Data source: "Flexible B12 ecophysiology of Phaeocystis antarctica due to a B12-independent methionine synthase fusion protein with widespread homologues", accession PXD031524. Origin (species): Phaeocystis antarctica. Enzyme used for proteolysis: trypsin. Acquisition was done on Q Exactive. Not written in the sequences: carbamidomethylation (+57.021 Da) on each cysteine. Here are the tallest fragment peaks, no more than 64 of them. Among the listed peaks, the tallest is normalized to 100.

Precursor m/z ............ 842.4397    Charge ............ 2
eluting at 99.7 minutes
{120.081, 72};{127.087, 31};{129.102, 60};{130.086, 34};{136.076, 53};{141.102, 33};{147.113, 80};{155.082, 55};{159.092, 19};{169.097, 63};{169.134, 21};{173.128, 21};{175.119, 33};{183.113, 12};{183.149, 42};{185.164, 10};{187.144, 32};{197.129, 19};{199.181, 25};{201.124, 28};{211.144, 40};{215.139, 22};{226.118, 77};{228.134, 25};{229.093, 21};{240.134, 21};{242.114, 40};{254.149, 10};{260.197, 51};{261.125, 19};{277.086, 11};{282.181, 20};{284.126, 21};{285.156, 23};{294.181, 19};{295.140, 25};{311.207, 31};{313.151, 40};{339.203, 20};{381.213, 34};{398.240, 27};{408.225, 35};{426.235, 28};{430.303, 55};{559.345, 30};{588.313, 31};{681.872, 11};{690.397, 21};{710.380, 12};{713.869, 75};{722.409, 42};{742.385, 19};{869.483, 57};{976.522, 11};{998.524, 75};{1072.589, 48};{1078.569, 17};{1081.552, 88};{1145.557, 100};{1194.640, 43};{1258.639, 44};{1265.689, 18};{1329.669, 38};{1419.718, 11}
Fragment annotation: y1 147.11; y2 260.20; y4 430.30; y5 559.35; y6 722.41; y7 869.48; y8 998.52; y9 1145.56; y10 1258.64; y11 1329.67; y12++ 713.87; y13++ 742.39; b2 201.12; b5 426.24; y1-H2O 129.10; y1-NH3 130.09; y9-CH4SO 1081.55; y10-CH4SO 1194.64; y12-CH4SO++ 681.87; y13-CH4SO++ 710.38; b2-H2O 183.11; b3-H2O 240.13; b5-H2O 408.23; a2 173.13; a5 398.24; int(GP-CO) 127.09; int(PA-CO) 141.10; int(GP) 155.08; int(PA) 169.10; int(GPA) 226.12; int(SGP) 242.11; int(LM[Oxidation]) 261.13; int(M[Oxidation]E) 277.09; int(PAL) 282.18; int(SGPA) 313.15; int(GPAL) 339.20; F immonium 120.08; Y immonium 136.08
Leading candidate: LSGPALM[Oxidation]EFYEGLIK
Probability correct: 99%
Modifications: oxidation on M7
Chemical formula: C78H122N16O23S
Calculated mass: 1682.8589 Da
Mass error: +3.5 ppm
Matched intensity: 72%
Backbone bonds with an ion: 12 of 14
Organism: Phaeocystis antarctica
Observed mass: 1682.865 Da